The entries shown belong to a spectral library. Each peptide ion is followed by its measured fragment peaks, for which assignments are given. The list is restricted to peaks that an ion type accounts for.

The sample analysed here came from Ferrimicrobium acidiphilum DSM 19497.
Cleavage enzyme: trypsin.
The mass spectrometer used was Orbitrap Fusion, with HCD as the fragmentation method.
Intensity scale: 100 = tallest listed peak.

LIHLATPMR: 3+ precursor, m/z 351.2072
110.071, 29 "immonium H"
175.119, 48 "y1+"
199.180, 20 "a2+"
202.109, 28 "y3++"
223.156, 20 "internal IH-CO"
251.150, 44 "internal IH"
306.159, 47 "y2+"
364.236, 45 "b3+"
386.186, 24 "y3-NH3+"
403.213, 100 "y3+"
575.292, 20 "y5+"
670.377, 23 "y6-H2O+"
688.377, 31 "y6+"
Confidence: 98%